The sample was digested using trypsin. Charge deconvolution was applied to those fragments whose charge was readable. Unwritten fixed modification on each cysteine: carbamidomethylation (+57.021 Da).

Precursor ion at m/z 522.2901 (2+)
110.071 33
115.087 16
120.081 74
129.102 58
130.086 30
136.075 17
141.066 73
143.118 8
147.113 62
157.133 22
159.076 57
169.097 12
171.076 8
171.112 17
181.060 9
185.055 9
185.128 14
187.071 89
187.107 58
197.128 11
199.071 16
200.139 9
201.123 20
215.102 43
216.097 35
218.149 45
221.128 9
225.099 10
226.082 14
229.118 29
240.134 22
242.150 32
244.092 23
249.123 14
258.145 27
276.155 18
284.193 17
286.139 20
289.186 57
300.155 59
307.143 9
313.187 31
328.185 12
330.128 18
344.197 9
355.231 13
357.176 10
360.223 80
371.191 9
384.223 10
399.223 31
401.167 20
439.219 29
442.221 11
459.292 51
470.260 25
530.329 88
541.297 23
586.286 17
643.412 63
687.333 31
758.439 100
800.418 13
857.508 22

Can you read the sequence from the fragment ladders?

The precursor's neutral mass is 1042.566 Da, given m/z 522.2901 and charge 2+.

y series, read from the C-terminus, starting from water plus a proton (19.018):
y1 147.113: +128.095 = K
y2 218.149: +71.036 = A
y3 289.186: +71.037 = A
y4 360.223: +71.037 = A
y5 459.292: +99.069 = V
y6 530.329: +71.037 = A
y7 643.412: +113.083 = L/I
y8 758.439: +115.027 = D
y9 857.508: +99.069 = V
Subtracting the last y ion from MH+: 186.06 = maybe W, or A + D, or E + G; order not shown

Start at 1.007 (a proton) and follow the b series from the N-terminus:
b? 187.071: +186.064 = maybe W, or A + D, or E + G; order not shown
b? 286.139: +99.068 = V
b? 401.167: +115.028 = D

Together the steps give <gap 186.064>VDLAVAAAK, with each open stretch written as its mass. I and L are not distinguished.

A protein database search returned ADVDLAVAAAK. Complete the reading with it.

The gap of 186.064 is AD, calculated 186.064.
Total: 1042.566 Da calculated, 1042.566 Da from the precursor.

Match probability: 99%
Explained peaks: 129.102 is y1-H2O, 130.086 is y1-NH3, 143.118 is int. AV-CO, 147.113 is y1, 157.133 is int. LA-CO, 159.076 is a2, 171.112 is int. AV, 185.128 is int. LA, 187.071 is b2, 187.107 is int. DV-CO, 200.139 is y2-H2O, 201.123 is y2-NH3, 215.102 is int. DV, 218.149 is y2, 229.118 is int. DL, 242.150 is int. AVA, 258.145 is a3, 286.139 is b3, 289.186 is y3, 300.155 is int. DLA, 313.187 is int. AVAA, 328.185 is int. VDL, 330.128 is int. DVD, 355.231 is int. LAVA, 360.223 is y4, 399.223 is int. VDLA, 401.167 is b4, 459.292 is y5, 530.329 is y6, 643.412 is y7, 758.439 is y8, 857.508 is y9